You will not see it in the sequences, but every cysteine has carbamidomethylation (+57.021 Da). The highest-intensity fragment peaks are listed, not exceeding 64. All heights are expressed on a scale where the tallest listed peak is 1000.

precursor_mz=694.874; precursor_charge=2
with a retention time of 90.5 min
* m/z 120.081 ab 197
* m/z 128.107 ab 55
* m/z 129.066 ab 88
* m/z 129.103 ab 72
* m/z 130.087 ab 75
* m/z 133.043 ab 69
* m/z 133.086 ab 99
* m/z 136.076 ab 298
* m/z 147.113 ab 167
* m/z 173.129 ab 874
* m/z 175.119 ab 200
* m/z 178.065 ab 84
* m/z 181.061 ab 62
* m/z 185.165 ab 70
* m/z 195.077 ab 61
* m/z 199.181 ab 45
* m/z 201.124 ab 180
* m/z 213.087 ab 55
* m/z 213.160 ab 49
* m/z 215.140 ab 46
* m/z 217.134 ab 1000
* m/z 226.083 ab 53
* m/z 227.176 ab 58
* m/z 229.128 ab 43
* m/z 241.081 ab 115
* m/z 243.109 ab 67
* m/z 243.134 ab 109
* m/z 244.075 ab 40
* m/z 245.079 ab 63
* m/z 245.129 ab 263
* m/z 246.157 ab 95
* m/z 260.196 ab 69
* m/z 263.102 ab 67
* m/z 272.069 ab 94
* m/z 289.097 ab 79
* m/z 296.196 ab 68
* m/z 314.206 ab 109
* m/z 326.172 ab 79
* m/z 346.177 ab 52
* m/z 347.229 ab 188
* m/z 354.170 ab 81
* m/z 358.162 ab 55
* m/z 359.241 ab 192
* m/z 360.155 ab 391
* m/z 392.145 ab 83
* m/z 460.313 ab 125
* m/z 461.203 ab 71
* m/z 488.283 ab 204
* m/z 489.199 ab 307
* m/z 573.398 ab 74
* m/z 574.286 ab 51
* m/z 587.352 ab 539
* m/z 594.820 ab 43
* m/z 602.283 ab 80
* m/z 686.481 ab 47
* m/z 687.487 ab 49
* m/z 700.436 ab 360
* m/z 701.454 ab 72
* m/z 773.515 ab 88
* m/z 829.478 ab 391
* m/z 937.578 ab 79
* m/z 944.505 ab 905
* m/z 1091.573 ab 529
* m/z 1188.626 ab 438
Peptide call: SIPFDEIVEIAR
Estimated confidence: 99%
Modifications: none
Molecular formula: C63H101N15O20
Calculated monoisotopic mass: 1387.7347 Da
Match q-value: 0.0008
Organism: Aspergillus fumigatus
Measured neutral mass: 1387.733 Da
Order not shown by the fragments: S1-I2
Peak identities: immonium F 120.081; a2 173.129; y1 175.119; int IV-CO 185.165; b2 201.124; int IV 213.160; int EI-CO 215.140; int PF-CO 217.134; y2-NH3 229.128; int EI 243.134; int DE 245.079; int PF 245.129; y2 246.157; int FD 263.102; int DEI 358.162; y3 359.241; int PFD 360.155; int FDE 392.145; y4 488.283; int PFDE 489.199; y5 587.352; y10 2+ 594.820; int PFDEI 602.283; y6 700.436; y7 829.478; y8 944.505; y9 1091.573; y10 1188.626

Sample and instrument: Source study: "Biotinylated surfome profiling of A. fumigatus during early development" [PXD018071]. Derived from Aspergillus fumigatus CEA10. Conditions of this sample: strain: CEA10; extract: SDS buffer extract. The peptides come from proteins digested with trypsin. Spectrometer: Q Exactive HF.